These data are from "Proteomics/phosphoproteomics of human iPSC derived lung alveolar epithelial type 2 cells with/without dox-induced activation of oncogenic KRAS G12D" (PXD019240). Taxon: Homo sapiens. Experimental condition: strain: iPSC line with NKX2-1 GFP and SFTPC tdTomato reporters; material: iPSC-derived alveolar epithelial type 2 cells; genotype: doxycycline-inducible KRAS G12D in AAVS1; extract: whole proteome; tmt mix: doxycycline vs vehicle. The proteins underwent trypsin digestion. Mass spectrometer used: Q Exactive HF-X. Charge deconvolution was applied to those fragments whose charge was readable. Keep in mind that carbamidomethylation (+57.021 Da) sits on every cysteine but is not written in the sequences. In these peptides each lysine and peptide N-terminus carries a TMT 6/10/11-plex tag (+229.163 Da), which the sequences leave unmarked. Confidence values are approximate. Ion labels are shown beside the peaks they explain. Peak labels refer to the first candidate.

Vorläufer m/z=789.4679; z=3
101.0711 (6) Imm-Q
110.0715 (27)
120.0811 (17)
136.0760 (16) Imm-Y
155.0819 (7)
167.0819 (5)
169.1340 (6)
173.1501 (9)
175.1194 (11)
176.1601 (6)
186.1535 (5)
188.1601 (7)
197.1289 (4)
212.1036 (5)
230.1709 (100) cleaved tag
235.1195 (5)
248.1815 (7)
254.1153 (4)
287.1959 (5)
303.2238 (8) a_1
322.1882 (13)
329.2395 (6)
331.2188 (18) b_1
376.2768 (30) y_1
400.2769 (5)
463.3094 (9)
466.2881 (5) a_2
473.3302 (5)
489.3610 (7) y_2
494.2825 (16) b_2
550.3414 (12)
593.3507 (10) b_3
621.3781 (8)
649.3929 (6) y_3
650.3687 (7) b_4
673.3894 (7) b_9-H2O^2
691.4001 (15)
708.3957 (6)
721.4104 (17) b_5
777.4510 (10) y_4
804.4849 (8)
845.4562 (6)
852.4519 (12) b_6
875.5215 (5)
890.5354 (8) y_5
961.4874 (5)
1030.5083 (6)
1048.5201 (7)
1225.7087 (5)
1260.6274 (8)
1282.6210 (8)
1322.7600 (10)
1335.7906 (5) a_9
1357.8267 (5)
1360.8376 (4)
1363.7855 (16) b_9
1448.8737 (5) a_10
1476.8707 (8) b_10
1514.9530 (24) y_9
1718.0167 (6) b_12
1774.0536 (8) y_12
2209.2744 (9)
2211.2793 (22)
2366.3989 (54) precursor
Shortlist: {"TYVGAMPGKIIQCLK": "high"}
PTMs: only the fixed ones
Elemental formula: C99[13C]12H187N22[15N]3O26S2
Explained intensity: 56%
Backbone bonds with an ion: 12 of 14
From protein: Lon protease homolog, mitochondrial (LONP1, P36776)
Observed mass: 2365.382 Da
Order not fixed by the main ion series: P7-K9